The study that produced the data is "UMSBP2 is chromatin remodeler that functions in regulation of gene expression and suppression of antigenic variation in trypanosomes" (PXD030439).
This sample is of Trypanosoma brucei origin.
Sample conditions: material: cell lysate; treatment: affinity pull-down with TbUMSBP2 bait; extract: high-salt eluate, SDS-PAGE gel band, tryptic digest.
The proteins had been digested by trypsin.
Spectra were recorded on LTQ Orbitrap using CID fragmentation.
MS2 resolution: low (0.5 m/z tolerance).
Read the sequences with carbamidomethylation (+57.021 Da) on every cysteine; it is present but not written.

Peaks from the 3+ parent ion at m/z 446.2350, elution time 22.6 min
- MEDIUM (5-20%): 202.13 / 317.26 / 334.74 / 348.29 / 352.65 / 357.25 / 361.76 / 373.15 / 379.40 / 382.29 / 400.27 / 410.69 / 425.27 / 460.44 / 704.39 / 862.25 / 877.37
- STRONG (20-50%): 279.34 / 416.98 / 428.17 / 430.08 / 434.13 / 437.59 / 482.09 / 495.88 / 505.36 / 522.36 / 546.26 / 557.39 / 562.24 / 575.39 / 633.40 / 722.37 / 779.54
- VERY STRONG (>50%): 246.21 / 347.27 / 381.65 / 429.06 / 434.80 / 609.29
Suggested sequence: KYNVGAEDLTAR
P(correct): 99%
Modifications: none | Chemical formula: C57H93N17O20 | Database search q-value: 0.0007 | Taxon: Trypanosoma brucei
Peaks accounted for: [(246.21, "y2"), (317.26, "b6^2+"), (347.27, "y3"), (352.65, "y6^2+"), (379.40, "y7-H2O^2+"), (381.65, "b7^2+"), (416.98, "y8^2+"), (460.44, "y4"), (495.88, "b9^2+"), (505.36, "b4"), (546.26, "b10^2+"), (557.39, "y5-H2O"), (562.24, "b5"), (575.39, "y5"), (633.40, "b6"), (704.39, "y6"), (877.37, "b8")]